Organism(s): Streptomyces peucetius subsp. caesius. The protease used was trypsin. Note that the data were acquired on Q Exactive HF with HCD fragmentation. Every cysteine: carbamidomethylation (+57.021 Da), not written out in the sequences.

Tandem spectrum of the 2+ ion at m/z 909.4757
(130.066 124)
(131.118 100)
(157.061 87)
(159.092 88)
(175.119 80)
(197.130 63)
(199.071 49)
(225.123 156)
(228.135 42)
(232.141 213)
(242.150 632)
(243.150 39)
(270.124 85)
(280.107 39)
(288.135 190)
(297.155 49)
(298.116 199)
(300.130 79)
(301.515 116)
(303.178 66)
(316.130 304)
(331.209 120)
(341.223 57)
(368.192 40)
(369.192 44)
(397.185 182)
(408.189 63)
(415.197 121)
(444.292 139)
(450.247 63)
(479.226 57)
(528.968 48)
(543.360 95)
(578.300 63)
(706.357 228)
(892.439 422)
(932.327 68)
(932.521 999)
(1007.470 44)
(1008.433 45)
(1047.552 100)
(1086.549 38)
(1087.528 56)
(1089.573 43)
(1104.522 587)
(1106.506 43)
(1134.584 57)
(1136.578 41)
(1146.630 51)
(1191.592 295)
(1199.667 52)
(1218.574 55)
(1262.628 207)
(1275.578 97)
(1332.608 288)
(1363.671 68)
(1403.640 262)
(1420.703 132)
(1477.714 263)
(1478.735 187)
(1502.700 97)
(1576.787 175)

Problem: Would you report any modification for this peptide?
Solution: No, nothing to report.

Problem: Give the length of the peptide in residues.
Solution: Residues: 18.

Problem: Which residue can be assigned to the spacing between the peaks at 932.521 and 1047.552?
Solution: A difference of 115.031 is observed; it matches aspartate (D), residue mass 115.027.

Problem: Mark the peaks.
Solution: 175.119 = y1; 232.141 = y2; 331.209 = y3; 444.292 = y4; 543.360 = y5; 932.521 = y8; 1047.552 = y9; 1134.584 = y10; 1191.592 = y11; 1262.628 = y12; 1363.671 = y13; 1420.703 = y14; 1477.714 = y15; 1576.787 = y16; 242.150 = b2; 341.223 = b3; 1275.578 = b13; 225.123 = b2-NH3; 228.135 = internal QV; 243.150 = b2 iso1

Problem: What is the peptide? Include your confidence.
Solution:
1. IQVGGTAGSDPYEVLVGR, 0.99

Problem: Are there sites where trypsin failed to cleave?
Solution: Zero.

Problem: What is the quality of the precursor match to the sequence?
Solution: m/z (calc) = 909.4732; error = +2.7 ppm.

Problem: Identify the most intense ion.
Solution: The signal at m/z 932.521 is annotated y8: the last 8 residues (PYEVLVGR), charge 1+.

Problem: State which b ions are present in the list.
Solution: b2, b3 and b13.